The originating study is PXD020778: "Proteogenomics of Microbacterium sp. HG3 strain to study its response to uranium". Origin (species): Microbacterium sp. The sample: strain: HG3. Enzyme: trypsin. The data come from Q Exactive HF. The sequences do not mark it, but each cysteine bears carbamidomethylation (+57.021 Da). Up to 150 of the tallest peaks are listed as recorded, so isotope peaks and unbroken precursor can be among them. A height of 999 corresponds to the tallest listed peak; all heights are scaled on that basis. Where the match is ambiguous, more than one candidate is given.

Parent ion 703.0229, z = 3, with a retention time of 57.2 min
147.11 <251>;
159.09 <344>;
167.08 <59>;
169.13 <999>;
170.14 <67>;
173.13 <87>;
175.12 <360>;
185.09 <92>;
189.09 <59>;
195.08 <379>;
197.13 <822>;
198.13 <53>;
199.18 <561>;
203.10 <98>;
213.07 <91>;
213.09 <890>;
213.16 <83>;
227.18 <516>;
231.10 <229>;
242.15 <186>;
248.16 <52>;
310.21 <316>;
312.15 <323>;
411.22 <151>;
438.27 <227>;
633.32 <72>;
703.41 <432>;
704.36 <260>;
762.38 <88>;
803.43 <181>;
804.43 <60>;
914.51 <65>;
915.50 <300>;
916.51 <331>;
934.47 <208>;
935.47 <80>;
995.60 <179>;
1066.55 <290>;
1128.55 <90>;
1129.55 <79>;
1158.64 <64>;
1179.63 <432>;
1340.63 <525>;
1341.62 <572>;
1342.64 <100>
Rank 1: ETVPVLQPDGHMVATEVER
Chance of being right: 0.90
PTMs: none; Molecular formula: C90H147N25O31S; Explained intensity: 38%; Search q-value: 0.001; Precursor neutral mass: 2106.047 Da; Order not fixed by the main ion series: E1-T2, V3-Q7, P8-D9, G10-H11, V13-A14, T15-E18
Peak labels: 175.12: y1, 633.32: y5, 803.43: y7, 934.47: y8, 1128.55: y10, 1340.63: y12, 231.10: b2, 213.09: b2-H2O, 312.15: b3-H2O, 203.10: a2, 310.21: int PVL, 438.27: int PVLQ, 804.43: y7 isotope, 935.47: y8 isotope, 1129.55: y10 isotope, 1341.62: y12 isotope, 1342.64: y12 2nd isotope